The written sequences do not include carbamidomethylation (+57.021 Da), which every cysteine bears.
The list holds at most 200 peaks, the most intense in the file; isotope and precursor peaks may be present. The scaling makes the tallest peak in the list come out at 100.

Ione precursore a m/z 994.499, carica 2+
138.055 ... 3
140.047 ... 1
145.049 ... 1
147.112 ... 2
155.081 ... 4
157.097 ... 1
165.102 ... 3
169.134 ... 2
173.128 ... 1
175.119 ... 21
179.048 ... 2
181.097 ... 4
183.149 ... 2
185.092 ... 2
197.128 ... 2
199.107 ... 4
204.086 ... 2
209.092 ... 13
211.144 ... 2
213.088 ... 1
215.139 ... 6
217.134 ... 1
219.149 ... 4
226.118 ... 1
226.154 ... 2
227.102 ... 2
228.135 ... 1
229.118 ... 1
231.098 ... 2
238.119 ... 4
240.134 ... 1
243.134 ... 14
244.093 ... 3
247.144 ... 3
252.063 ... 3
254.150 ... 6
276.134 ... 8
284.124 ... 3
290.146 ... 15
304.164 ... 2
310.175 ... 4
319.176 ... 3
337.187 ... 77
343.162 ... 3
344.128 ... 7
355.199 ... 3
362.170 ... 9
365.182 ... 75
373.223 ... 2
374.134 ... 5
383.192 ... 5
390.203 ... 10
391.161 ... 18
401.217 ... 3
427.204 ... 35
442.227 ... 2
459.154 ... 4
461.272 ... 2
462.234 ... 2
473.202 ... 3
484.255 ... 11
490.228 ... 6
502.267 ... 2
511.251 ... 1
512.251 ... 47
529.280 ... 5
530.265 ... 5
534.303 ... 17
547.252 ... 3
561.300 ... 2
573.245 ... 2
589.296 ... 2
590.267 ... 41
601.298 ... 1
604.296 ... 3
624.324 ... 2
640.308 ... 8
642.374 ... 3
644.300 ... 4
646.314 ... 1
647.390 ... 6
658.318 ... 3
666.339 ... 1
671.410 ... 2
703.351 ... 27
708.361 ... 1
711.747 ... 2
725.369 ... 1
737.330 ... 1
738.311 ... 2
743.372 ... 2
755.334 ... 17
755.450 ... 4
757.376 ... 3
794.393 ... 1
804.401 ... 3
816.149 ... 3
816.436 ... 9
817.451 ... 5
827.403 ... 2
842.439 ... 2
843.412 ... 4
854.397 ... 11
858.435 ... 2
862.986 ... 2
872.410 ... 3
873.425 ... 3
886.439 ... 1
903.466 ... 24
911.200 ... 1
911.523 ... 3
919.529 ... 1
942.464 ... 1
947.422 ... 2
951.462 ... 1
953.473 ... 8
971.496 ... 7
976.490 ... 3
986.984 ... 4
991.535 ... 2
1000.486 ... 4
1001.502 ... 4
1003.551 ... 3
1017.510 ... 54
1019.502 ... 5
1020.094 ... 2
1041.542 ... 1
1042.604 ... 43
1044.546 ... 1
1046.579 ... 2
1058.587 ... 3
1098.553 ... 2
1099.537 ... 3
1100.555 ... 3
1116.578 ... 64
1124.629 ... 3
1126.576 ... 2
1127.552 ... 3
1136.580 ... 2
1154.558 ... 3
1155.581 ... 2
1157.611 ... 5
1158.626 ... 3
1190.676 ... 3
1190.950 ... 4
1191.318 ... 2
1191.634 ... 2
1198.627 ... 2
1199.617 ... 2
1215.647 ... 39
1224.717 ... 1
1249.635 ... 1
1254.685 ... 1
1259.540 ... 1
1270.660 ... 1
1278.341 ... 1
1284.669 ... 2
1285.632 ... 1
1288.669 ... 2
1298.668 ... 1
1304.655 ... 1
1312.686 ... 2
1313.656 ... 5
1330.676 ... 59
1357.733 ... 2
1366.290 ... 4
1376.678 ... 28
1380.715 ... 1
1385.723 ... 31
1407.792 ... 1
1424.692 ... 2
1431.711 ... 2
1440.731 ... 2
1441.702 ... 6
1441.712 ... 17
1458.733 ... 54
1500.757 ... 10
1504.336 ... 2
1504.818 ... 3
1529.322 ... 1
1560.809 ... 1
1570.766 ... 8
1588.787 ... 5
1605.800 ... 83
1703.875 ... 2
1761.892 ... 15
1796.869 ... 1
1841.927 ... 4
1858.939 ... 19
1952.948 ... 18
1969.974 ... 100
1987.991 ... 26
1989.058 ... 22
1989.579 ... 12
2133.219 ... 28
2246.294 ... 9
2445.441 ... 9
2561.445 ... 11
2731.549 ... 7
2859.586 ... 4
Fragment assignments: 175.119 = y1, 290.146 = y2, 427.204 = y3, 590.267 = y4, 703.351 = y5, 816.436 = y6, 903.466 = y7, 1017.510 = y8, 1116.578 = y9, 1215.647 = y10, 1330.676 = y11, 1458.733 = y12, 1605.800 = y13, 1761.892 = y15, 1858.939 = y16, 227.102 = b2, 284.124 = b3, 383.192 = b4, 530.265 = b5, 658.318 = b6, 872.410 = b8, 1285.632 = b12, 573.245 = y4-NH3, 886.439 = y7-NH3, 1000.486 = y8-NH3, 1198.627 = y10-NH3, 1313.656 = y11-NH3, 1440.731 = y12-H2O, 1441.712 = y12-NH3, 1588.787 = y13-NH3, 794.393 = y13-H2O^2+, 1841.927 = y16-NH3, 209.092 = b2-H2O, 365.182 = b4-H2O, 512.251 = b5-H2O, 640.308 = b6-H2O, 755.334 = b7-H2O, 854.397 = b8-H2O, 953.473 = b9-H2O, 1380.715 = b13-H2O, 199.107 = a2, 355.199 = a4, 502.267 = a5, 1987.991 = prec, 155.081 = internal PG, 157.097 = internal GV, 219.149 = internal VF-CO, 244.093 = internal QD, 247.144 = internal VF, 254.150 = internal PGV, 276.134 = internal FQ, 304.164 = internal GVF, 343.162 = internal QDV, 391.161 = internal FQD, 401.217 = internal PGVF, 442.227 = internal QDVV, 490.228 = internal VFQD, 529.280 = internal PGVFQ, 644.300 = internal PGVFQD
Candidates, best first: {"EPGVFQDVVNSLLYHDR": "very strong, 99%"}
Modified residues: none
Formula: C89H134N24O28
Bonds covered: 16 of 16
From protein: Alpha-1,4 glucan phosphorylase (NEMVEDRAFT_v1g246875, A7SR65)
Residues: 706-722
Observed mass: 1986.983 Da
Residues whose order the peaks leave open: none

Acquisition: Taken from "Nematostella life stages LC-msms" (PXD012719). The material is from Nematostella vectensis. The protease here was trypsin. Data acquired on Q Exactive. Peaks come from MaxQuant's processed lists, in which most multiply charged fragments are given as 1+.